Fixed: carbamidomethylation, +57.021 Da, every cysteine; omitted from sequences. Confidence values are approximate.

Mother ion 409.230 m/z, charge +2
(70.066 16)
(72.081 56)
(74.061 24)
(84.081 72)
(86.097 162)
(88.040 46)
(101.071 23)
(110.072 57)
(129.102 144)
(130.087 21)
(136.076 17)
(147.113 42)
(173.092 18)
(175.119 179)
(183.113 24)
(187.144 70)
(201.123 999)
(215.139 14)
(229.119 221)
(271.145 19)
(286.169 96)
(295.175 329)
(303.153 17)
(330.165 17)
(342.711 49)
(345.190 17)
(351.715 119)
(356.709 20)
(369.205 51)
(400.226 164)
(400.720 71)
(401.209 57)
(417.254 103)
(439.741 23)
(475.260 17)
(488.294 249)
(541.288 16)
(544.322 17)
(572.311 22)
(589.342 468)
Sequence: DLTANKR (prob. 99%)
Mods: none
Monoisotopic mass: 816.4454 Da
Bonds covered: 5 of 6
From protein: Heat shock 70 kDa protein cognate 4 (100114493, A0A7M6UWG2)
Position in protein: 252-258
Taxon: Nasonia vitripennis
Neutral mass: 816.445 Da
Ions assigned: 175.119 (y(1)), 417.254 (y(3)), 488.294 (y(4)), 589.342 (y(5)), 295.175 (y(5)^2), 351.715 (y(6)^2), 229.119 (b(2)), 330.165 (b(3)), 572.311 (y(5)-NH3), 286.169 (y(5)-H2O^2), 342.711 (y(6)-H2O^2), 88.040 (a(1)), 201.123 (a(2)), 400.226 (precursor-H2O^2), 400.720 (precursor-NH3^2), 173.092 (int(TA)), 187.144 (int(LT-CO)), 215.139 (int(LT)), 74.061 (Imm-T), 84.081 (Imm-K-NH3), 86.097 (Imm-L/I)

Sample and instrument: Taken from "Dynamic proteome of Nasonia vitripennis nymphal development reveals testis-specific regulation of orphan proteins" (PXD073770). The sample derives from Nasonia vitripennis. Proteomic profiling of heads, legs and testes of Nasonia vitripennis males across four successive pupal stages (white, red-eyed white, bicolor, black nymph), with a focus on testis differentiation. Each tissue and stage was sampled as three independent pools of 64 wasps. The protease used was trypsin. Which instrument? Q Exactive HF.